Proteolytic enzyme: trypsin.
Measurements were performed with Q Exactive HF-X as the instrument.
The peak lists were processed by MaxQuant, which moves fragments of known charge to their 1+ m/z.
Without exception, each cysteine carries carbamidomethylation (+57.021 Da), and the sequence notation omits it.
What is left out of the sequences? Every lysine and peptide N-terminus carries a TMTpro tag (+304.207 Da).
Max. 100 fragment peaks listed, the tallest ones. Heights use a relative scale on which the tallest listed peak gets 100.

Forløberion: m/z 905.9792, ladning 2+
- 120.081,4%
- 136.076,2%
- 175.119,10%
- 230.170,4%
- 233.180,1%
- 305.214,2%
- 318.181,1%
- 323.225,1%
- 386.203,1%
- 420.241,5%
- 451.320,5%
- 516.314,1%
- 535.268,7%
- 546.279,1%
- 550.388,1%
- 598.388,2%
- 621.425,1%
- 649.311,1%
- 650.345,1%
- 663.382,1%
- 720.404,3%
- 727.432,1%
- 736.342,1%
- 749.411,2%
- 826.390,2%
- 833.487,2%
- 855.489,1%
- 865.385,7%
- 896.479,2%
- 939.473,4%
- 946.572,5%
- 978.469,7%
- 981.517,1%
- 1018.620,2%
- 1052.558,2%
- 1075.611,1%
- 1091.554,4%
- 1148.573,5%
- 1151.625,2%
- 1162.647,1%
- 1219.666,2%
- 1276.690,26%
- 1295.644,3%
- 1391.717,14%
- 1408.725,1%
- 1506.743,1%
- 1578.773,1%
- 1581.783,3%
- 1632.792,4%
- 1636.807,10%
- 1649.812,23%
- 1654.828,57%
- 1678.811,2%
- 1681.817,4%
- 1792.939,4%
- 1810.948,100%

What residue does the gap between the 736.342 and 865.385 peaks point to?
The residue mass of glutamate (E) is 129.043, which matches the gap of 129.043.

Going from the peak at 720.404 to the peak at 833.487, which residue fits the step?
The interval measures 113.083 and matches leucine or isoleucine (L/I), residue mass 113.084.

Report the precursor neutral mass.
From (m/z − 1.00728) × 2 we get 1809.944 Da.

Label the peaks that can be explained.
y(1) at 175.119 | y(4) at 516.314 | y(5) at 663.382 | y(6) at 720.404 | y(7) at 833.487 | y(8) at 946.572 | y(9) at 1075.611 | y(10) at 1162.647 | y(11) at 1219.666 | y(12) at 1276.690 | y(13) at 1391.717 | b(1) at 420.241 | b(2) at 535.268 | b(4) at 649.311 | b(5) at 736.342 | b(6) at 865.385 | b(7) at 978.469 | b(8) at 1091.554 | b(9) at 1148.573 | b(10) at 1295.644 | b(11) at 1408.725 | y(3)-NH3 at 386.203 | parent at 1810.948 | internal-IGF at 318.181 | F immonium at 120.081 | cleaved tag at 305.214

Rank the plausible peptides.
DDGGSEIIGFIVER
Estimated confidence: high

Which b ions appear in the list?
b1, b2, b4, b5, b6, b7, b8, b9, b10 and b11.